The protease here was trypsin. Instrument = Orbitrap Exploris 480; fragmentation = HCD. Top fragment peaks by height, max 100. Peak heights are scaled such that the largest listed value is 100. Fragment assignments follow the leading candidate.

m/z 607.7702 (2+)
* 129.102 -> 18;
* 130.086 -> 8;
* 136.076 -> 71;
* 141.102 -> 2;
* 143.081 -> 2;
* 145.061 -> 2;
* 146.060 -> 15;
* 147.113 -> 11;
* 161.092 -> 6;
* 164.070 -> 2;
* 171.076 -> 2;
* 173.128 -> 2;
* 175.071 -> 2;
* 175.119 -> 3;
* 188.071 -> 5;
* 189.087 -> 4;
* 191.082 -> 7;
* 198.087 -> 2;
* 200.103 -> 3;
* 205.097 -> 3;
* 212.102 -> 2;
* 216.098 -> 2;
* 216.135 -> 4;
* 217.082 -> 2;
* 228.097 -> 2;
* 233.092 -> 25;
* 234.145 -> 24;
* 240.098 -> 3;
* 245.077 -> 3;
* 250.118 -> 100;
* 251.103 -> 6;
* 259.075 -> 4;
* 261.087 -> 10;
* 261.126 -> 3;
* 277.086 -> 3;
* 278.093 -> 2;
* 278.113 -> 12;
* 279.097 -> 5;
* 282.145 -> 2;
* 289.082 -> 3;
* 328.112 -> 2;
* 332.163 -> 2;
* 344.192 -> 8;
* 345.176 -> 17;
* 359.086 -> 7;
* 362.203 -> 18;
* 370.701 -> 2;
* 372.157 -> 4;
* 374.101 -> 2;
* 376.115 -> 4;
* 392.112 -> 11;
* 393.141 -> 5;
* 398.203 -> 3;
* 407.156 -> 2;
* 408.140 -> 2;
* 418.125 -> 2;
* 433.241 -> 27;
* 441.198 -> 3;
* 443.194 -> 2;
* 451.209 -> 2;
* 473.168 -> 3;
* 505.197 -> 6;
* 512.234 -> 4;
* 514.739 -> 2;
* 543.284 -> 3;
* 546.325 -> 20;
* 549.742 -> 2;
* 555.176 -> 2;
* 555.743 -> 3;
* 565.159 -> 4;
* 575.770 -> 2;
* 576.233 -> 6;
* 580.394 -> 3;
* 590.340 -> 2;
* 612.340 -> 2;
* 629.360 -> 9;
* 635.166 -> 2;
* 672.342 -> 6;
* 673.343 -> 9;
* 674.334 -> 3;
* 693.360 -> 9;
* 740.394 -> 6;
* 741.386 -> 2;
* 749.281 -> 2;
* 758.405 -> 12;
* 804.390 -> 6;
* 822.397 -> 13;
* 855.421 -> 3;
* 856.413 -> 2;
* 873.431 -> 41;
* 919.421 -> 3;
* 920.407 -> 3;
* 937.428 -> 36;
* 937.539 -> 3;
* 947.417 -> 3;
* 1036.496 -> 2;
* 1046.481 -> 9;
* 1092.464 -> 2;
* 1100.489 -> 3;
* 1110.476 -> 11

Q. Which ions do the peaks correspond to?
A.
129.102  y1-18
130.086  y1-17
136.076  Y immonium
147.113  y1
198.087  int QS-18
200.103  int AQ
216.098  int QS
216.135  y2-18
217.082  int DE-28
234.145  y2
245.077  int DE
250.118  a2
251.103  int YD-28
259.075  int EM(ox)-18
261.087  b2-17
261.126  int M(ox)L
277.086  int EM(ox)
278.113  b2
279.097  int YD
332.163  int M(ox)LA
344.192  y3-18
345.176  y3-17
362.203  y3
374.101  int DEM(ox)-18
376.115  b3-17
392.112  int DEM(ox)
393.141  b3
408.140  int YDE
433.241  y4
505.197  int DEM(ox)L
546.325  y5
555.176  int YDEM(ox)
575.770  precursor-64^2
629.360  y6-64
693.360  y6
758.405  y7-64
804.390  y7-18
822.397  y7
873.431  y8-64
919.421  y8-18
920.407  y8-17
937.428  y8
1036.496  y9-64
1100.489  y9

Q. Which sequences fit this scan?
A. NYDEM(ox)LAQSK - almost certain, 99%

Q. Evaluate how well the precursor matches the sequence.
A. Error -2.2 ppm vs. calculated m/z 607.7715.

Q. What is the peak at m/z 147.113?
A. The signal at m/z 147.113 corresponds to y1, namely the last residue (K), charge 1+.